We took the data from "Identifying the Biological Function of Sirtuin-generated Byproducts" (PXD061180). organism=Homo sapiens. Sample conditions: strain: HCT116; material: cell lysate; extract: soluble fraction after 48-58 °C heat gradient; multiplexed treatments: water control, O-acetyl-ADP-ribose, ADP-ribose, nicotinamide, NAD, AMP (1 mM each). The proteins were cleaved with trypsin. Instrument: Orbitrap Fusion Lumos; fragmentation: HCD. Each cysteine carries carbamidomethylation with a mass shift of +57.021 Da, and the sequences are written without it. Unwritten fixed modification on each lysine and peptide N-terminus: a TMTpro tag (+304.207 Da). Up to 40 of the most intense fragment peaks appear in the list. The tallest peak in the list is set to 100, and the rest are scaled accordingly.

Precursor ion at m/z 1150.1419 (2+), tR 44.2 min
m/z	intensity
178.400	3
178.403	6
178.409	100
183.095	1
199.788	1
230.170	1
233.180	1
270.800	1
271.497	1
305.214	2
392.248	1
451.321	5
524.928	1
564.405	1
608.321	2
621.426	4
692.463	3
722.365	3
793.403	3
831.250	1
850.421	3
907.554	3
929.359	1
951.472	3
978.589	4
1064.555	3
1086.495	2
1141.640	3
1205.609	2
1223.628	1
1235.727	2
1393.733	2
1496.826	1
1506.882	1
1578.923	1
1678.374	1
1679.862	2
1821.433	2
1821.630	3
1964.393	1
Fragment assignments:
m/z 305.214: whole tag
m/z 392.248: b1
m/z 451.321: y1
m/z 564.405: y2
m/z 608.321: b3
m/z 621.426: y3
m/z 692.463: y4
m/z 722.365: b4
m/z 793.403: b5
m/z 850.421: b6
m/z 907.554: y7
m/z 951.472: b7
m/z 978.589: y8
m/z 1064.555: b8
m/z 1141.640: precursor-NH3^2
m/z 1205.609: b10-NH3
m/z 1235.727: y11
m/z 1506.882: y14
Interpretation: SSENAGTLGTVAGSAAGLK
Assignment confidence: confident
Monoisotopic mass: 2298.2676 Da; Cleavages seen: 13 of 18; Protein: Multifunctional protein CAD (CAD, P27708); Location: 1538-1556; Species: Homo sapiens; Neutral mass: 2298.269 Da; Order not fixed by the main ion series: S2-E3, G9-V11, G13-A15